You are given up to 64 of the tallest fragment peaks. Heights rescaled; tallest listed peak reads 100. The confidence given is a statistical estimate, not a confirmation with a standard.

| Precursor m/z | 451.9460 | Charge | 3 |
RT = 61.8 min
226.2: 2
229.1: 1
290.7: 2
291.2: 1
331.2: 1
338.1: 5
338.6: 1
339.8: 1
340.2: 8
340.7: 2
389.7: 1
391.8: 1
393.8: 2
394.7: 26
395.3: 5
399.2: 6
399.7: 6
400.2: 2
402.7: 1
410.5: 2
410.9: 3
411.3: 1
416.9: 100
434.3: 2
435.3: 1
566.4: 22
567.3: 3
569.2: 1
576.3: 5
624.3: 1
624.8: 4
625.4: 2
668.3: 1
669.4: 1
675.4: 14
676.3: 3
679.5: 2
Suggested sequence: [+304.2071]-AAEVLDK[+304.2071]
Confidence: strong, 95%
Elemental formula: C48[13C]14H106N10[15N]4O18
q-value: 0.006
Species: Streptomyces formicae
Explained peaks:
338.1,b4++
340.2,y3++
394.7,b5++
566.4,y2+
567.3,y2+ isotope
576.3,b3+
675.4,b4+
676.3,b4+ isotope

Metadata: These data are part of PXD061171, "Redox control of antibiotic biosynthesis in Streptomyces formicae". The sample under study is from Streptomyces formicae. Experimental condition: material: whole-cell biomass; medium: SFM agar; time: 5 days growth. The proteins were cleaved with trypsin. Spectra were acquired by CID fragmentation; the instrument was Orbitrap Eclipse. MS2 resolution: low (0.5 m/z tolerance).